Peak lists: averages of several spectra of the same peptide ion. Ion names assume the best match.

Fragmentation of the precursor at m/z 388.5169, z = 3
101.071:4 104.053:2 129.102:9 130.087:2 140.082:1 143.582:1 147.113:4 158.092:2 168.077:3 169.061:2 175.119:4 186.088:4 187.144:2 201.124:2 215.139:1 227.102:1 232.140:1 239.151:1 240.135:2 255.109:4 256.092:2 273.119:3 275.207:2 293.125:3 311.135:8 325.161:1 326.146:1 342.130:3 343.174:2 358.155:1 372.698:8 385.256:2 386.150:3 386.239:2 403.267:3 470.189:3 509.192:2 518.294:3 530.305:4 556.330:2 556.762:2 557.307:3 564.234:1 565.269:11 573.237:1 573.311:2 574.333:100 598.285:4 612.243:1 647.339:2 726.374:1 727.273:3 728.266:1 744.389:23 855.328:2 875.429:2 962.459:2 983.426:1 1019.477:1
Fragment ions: 147.11: y1, 275.21: y2, 403.27: y3, 518.29: y4, 647.34: y5, 744.39: y6, 372.70: y6++, 186.09: b2, 273.12: b3, 129.10: y1-H2O, 130.09: y1-NH3, 385.26: y3-H2O, 386.24: y3-NH3, 726.37: y6-H2O, 168.08: b2-H2O, 169.06: b2-NH3, 255.11: b3-H2O, 256.09: b3-NH3, 101.07: a1, 158.09: a2, 342.13: int(PED), 470.19: int(PEDQ), 598.29: int(PEDQK), 104.05: immonium M
Plausible peptides:
  QGSM[+15.9949]PEDQKK - 99%
PTMs: oxidation on M4
Calculated monoisotopic mass: 1162.5288 Da
Protein: Periplasmic chaperone PpiD (ppiD, P0ADY1)
Stretches of unproven order: Q1-G2

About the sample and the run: Organism: Escherichia coli. Fragmented by HCD.